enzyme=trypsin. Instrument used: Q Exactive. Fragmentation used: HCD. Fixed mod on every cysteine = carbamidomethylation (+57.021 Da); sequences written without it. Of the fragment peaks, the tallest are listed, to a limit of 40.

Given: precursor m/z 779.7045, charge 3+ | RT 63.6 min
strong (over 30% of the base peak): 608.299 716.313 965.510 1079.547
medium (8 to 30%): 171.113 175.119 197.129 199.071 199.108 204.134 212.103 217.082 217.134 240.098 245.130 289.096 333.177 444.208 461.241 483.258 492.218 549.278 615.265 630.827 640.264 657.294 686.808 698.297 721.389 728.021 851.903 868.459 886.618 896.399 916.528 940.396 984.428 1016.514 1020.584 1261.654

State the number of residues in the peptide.
21 residues.

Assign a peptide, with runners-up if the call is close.
TPTEEGTPTSEQNPFLFQEGK
Conf.: 99%

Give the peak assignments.
a2 = 171.113; int(SE-H2O) = 199.071; b2 = 199.108; y2 = 204.134; int(NP) = 212.103; int(SE) = 217.082; int(PF-CO) = 217.134; int(PF) = 245.130; y3 = 333.177; y4-NH3 = 444.208; y4 = 461.241; y8++ = 483.258; y5 = 608.299; b6 = 615.265; b7-H2O = 698.297; b7 = 716.313; y6 = 721.389; y7 = 868.459; b9-H2O = 896.399; y8 = 965.510; y9 = 1079.547

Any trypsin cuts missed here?
Zero.

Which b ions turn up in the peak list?
b2, b6 and b7.

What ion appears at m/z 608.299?
You are looking at y5 at m/z 608.299, which corresponds to the last 5 residues (FQEGK), charge 1+.

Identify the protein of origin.
Ankyrin-2 (Ank2, Q8C8R3), residues 3044 to 3064.